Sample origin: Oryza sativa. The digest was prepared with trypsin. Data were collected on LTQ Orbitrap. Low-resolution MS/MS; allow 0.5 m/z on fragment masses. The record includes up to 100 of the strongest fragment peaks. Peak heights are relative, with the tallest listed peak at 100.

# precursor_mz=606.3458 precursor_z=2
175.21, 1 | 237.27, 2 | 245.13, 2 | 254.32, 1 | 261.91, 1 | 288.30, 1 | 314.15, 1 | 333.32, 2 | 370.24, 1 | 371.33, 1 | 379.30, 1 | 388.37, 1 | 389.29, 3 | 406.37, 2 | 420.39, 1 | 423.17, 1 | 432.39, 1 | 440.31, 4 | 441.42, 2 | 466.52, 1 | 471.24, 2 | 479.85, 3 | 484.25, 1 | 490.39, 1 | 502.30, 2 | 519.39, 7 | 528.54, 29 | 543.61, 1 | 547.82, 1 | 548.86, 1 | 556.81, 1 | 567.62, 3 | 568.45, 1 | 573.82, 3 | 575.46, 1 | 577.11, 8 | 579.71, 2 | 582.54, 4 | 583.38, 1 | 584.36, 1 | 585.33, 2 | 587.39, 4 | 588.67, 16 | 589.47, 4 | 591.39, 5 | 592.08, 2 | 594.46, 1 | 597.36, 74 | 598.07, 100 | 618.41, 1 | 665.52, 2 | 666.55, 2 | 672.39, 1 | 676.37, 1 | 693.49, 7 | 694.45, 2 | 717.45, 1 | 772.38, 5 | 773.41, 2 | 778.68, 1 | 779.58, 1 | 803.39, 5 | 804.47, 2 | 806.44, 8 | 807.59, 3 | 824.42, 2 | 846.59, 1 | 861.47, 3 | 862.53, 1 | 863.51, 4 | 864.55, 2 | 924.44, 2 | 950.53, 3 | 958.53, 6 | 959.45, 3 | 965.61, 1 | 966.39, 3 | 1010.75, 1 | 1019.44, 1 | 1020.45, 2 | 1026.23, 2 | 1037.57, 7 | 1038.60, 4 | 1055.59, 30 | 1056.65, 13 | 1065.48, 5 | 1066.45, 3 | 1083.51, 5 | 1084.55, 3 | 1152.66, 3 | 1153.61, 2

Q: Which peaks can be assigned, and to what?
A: 861.47 y9; 958.53 y10 +P; 479.85 y10 2+; 1055.59 y11 +P; 528.54 y11 2+; 693.49 b7; 806.44 b8 +L; 863.51 b9 +G; 950.53 b10 +S; 502.30 y5-NH3; 597.36 p-H2O 2+; 694.45 b7 isotope; 807.59 b8 isotope; 862.53 y9 isotope; 864.55 b9 isotope; 959.45 y10 isotope; 1056.65 y11 isotope

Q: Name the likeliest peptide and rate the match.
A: {"RPPGSVVLGSSR": 0.99}

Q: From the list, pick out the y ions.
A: y9, y10 and y11.

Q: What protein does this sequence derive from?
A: HECT-type E3 ubiquitin transferase (OsJ_35924, B9GCX0), residues 2705 to 2716.

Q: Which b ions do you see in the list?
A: b7, b8, b9 and b10.